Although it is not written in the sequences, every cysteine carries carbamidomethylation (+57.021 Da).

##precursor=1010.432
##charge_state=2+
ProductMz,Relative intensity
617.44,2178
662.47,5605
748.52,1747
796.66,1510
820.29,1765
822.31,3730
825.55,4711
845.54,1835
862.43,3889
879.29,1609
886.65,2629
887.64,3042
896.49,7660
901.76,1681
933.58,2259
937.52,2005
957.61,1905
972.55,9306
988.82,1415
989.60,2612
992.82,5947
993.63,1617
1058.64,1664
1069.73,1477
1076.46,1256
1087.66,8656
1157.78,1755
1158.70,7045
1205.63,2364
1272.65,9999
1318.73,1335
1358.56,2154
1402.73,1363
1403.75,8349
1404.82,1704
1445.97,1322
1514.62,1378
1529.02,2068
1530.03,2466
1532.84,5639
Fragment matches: 662.47 is y6 | 825.55 is y7 | 972.55 is y8 | 1087.66 is y9 | 1158.70 is y10 | 1272.65 is y11 | 1403.75 is y12 | 1532.84 is y13 | 896.49 is y15++ | 617.44 is b5 | 748.52 is b6 | 862.43 is b7 | 933.58 is b8 | 1358.56 is b11 | 937.52 is b16++ | 845.54 is b7-NH3 | 1404.82 is y12 iso1
Candidates, best first:
- LDMQEMNADFYSFSGHK, confident
Elemental formula: C88H126N22O29S2
Intensity explained: 64%
Bonds covered: 10 of 16
Precursor neutral mass: 2018.849 Da
Order not shown by the fragments: L1-D2, M3-Q4, S12-H16

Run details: Sample species: Staphylococcus aureus subsp. aureus str. Newman. The sample: strain: Newman; material: cells; medium: chemically defined medium without methionine; treatment: methionine addition after methionine deprivation; dose: 10 mM methionine. The peptides result from digestion with trypsin. The fragment scans are low resolution (about ±0.5 m/z).